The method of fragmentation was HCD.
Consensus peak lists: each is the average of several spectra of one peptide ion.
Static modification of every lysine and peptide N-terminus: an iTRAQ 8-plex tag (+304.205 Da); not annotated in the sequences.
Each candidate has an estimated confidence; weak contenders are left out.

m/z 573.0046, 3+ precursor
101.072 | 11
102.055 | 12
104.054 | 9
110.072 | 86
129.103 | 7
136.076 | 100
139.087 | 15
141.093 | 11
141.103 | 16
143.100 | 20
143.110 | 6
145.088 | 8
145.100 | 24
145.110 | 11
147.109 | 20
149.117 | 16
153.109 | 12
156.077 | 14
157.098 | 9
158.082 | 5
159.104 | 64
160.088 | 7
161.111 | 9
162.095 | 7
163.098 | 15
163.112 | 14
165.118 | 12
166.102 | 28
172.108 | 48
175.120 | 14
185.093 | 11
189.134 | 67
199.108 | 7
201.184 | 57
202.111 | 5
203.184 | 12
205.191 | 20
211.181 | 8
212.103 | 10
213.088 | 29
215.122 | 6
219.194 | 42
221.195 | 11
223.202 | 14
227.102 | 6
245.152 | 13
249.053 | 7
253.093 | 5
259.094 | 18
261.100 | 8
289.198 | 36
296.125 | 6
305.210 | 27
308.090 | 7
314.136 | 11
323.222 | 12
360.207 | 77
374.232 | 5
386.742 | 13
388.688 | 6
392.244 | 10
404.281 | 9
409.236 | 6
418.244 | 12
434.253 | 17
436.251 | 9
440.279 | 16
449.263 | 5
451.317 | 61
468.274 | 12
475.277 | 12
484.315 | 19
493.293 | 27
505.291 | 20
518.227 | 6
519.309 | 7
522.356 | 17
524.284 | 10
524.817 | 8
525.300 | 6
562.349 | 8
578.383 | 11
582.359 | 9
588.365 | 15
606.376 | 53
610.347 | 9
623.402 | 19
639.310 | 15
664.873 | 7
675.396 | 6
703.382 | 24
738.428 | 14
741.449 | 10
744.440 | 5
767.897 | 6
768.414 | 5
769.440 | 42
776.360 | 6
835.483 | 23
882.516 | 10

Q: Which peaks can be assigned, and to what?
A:
451.317	y1
522.356	y2
623.402	y3
738.428	y4
835.483	y5
418.244	y5++
392.244	b1
493.293	b2
606.376	b3
769.440	b4
882.516	b5
409.236	y5-H2O++
475.277	b2-H2O
588.365	b3-H2O
578.383	a3
741.449	a4
296.125	internal PDT-H2O
314.136	internal PDT
136.076	Imm-Y
305.210	whole tag

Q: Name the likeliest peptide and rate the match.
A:
1. STLYLPDTAK - very strong, 99%

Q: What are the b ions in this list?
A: b1, b2, b3, b4 and b5.

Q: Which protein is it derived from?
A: Galactofuranose-binding protein YtfQ (ytfQ, P39325), residues 298 to 307.

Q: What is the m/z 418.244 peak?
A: The peak at m/z 418.244 is the ion y5++, which here means the last 5 residues (PDTAK), charge 2+.

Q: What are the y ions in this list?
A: y1, y2, y3, y4 and y5.